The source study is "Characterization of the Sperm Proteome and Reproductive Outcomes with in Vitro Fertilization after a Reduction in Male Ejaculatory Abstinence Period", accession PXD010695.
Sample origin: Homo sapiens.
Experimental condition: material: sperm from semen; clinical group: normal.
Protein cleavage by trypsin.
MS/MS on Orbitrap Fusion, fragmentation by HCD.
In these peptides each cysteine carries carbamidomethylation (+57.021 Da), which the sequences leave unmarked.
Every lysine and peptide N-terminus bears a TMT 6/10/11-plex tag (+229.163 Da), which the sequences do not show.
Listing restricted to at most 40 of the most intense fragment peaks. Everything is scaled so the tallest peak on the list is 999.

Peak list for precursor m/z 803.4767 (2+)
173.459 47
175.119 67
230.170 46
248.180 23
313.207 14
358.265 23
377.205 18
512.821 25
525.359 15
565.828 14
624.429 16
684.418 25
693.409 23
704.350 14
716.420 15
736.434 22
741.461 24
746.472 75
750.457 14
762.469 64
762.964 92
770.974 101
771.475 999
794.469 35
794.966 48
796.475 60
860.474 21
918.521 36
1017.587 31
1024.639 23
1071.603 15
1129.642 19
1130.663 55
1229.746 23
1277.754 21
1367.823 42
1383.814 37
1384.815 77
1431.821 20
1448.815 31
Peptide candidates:
1) M[+15.9949]VLVGDVKDR [almost certain, 99%]
Calculated mass: 1604.9326 Da | Precursor mass error: +3.9 ppm | Matched intensity: 68% | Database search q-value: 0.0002 | Residues whose order the peaks leave open: G5-D6, V7-D9
Fragment assignments: 175.119 = y1, 746.472 = y4, 918.521 = y6, 1017.587 = y7, 1130.663 = y8, 1229.746 = y9, 377.205 = b1, 860.474 = b6, 1431.821 = b9, 716.420 = b9++, 525.359 = b3-CH4SO, 624.429 = b4-CH4SO, 796.475 = b6-CH4SO, 1367.823 = b9-CH4SO, 771.475 = precursor-CH4SO++, 794.469 = precursor-H2O++, 794.966 = precursor-NH3++, 230.170 = tag ion